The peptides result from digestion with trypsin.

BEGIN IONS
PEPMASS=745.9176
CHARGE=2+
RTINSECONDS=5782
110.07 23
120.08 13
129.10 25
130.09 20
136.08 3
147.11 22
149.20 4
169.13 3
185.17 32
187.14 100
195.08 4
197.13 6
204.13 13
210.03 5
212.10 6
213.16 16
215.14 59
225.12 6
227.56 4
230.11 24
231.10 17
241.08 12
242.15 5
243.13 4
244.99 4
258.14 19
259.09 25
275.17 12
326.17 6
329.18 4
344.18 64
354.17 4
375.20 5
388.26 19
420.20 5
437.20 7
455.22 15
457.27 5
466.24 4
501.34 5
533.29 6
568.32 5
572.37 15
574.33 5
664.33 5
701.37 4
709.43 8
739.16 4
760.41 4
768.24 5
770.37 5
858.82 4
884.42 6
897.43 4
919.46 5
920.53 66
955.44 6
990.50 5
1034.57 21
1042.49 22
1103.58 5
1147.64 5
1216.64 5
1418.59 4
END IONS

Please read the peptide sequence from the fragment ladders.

For the precursor at m/z 745.9176 in charge state 2+, the neutral mass is 1489.821 Da.

Stepping through the y ions from the C-terminus, beginning from water plus a proton (19.018):
y1 147.11: +128.09 = K
y2 275.17: +128.06 = Q
y3 388.26: +113.09 = L/I
y4 501.34: +113.08 = L/I
y5 572.37: +71.03 = A
y6 709.43: +137.06 = H
y8 920.53: +211.10 = possibly N + P (order not shown)
y9 1034.57: +114.04 = N
Mass difference, last y ion to MH+: 456.26 = an unread stretch

The b series goes from the N-terminus, and its starting value is a proton (1.007):
b2 215.14: +214.13 = possibly L/I + T (order not shown)
b3 344.18: +129.04 = E
b4 457.27: +113.09 = L/I
b? 919.46: +462.19 = an unread stretch
b? 990.50: +71.04 = A
b? 1103.58: +113.08 = L/I
Last b ion to MH+ minus water: 369.24 = an unread stretch

These singly charged ions give only part of the sequence: [gap 214.13]ELN[gap 211.10]HALLQK. L is written for L/I.

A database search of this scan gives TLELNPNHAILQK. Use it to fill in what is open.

The gap of 214.13 is TL, calculated 214.132.
The gap of 211.10 is PN, calculated 211.096.
Calculated mass 1489.825 Da; observed 1489.821 Da.

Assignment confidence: 0.99
Assigned peaks: 110.07 imm(H) | 129.10 y1-H2O | 130.09 y1-NH3 | 147.11 y1 | 187.14 a2 | 197.13 b2-H2O | 212.10 internal-NP | 215.14 b2 | 225.12 internal-LE-H2O | 242.15 internal-LQ | 243.13 internal-LE | 258.14 y2-NH3 | 275.17 y2 | 326.17 b3-H2O | 344.18 b3 | 388.26 y3 | 420.20 internal-PNHA | 457.27 b4 | 501.34 y4 | 533.29 internal-PNHAI | 572.37 y5 | 574.33 y10²⁺ | 709.43 y6 | 919.46 b8 | 920.53 y8 | 990.50 b9 | 1034.57 y9 | 1103.58 b10